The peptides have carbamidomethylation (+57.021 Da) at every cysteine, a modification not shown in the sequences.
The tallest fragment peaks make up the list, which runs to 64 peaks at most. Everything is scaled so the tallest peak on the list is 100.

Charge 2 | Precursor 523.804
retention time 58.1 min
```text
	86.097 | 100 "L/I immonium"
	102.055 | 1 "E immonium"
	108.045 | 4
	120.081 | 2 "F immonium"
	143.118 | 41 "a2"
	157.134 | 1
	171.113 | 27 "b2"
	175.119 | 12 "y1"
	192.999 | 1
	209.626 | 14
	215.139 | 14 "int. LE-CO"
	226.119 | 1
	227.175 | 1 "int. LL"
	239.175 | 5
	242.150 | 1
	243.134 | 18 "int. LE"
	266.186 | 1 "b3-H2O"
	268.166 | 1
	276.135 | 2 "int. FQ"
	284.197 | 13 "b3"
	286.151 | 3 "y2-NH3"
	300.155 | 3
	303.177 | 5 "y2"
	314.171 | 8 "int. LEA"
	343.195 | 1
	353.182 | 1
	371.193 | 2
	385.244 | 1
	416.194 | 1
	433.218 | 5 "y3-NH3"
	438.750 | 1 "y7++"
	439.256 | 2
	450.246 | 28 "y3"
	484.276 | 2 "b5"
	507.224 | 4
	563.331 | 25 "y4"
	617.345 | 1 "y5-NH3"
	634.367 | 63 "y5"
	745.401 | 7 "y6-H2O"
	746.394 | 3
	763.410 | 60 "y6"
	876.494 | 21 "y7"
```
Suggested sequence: GLLEAIFQR
Posterior probability: 99%
Also possible: nothing close
Mods: none
Monoisotopic mass: 1045.5920 Da
Intensity explained: 91%
Cleavages seen: 7 of 8
Measured neutral mass: 1045.593 Da

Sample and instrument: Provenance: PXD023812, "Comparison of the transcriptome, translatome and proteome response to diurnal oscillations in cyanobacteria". Sample organism: Synechocystis sp. PCC 6803 substr. GT-I. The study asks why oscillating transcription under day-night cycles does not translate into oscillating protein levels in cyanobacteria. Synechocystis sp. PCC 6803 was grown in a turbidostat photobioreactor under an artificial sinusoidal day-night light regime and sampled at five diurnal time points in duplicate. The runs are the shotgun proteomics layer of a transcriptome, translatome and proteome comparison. Sample conditions: strain: PCC 6803 substrain GT-I; material: cells; medium: BG-11; setting: turbidostat photobioreactor, artificial day-night light regime, 7% CO2. Proteins were proteolysed with trypsin. Mass spectrometer: Q Exactive HF. Fragmentation method: HCD.